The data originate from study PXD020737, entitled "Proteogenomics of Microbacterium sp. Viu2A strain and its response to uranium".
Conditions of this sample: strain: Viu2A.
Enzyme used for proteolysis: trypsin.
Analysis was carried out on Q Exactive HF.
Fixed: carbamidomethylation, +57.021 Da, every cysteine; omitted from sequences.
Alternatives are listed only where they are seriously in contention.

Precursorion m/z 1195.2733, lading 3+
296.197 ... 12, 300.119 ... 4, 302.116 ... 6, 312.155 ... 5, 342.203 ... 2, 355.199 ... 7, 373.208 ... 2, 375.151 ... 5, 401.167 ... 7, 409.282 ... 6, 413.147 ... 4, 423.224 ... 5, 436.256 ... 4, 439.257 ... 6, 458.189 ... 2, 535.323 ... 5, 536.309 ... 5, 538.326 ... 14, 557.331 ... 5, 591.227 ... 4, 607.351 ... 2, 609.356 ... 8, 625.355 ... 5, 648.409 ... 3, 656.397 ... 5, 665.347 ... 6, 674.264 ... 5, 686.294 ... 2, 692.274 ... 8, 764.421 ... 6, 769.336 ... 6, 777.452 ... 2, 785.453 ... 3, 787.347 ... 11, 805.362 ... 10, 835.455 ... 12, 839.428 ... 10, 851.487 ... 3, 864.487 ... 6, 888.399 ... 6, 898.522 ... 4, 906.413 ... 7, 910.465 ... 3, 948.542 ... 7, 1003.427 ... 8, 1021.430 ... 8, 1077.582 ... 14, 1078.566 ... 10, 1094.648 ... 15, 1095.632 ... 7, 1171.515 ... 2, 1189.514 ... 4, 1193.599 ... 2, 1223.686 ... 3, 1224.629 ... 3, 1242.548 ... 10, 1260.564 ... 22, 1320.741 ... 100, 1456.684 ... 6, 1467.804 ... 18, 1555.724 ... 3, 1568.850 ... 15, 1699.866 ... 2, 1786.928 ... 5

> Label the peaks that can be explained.
373.208 → y3
557.331 → y5
656.397 → y6
785.453 → y7
898.522 → y8
1094.648 → y10
1223.686 → y11
1320.741 → y12
1467.804 → y13
1568.850 → y14
1786.928 → y16
591.227 → b6
692.274 → b7
805.362 → b8
906.413 → b9
1021.430 → b10
1189.514 → b12
1260.564 → b13
1456.684 → b15
1555.724 → b16
355.199 → y3-H2O
300.119 → b3-H2O
401.167 → b4-H2O
458.189 → b5-H2O
674.264 → b7-H2O
787.347 → b8-H2O
888.399 → b9-H2O
1003.427 → b10-H2O
1171.515 → b12-H2O
1242.548 → b13-H2O
296.197 → internal-PVV
342.203 → internal-VLE
375.151 → internal-TTGD
409.282 → internal-PVVL
423.224 → internal-PEPV
436.256 → internal-PAAPV
439.257 → internal-EPVI
535.323 → internal-PAAPVV
536.309 → internal-PEPVI
538.326 → internal-PVVLE
625.355 → internal-PVVLES
665.347 → internal-PEPVIE

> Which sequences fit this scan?
DTTTGDTLTDPAAPVVLESMTFPEPVIEVAIEPK, probability 0.99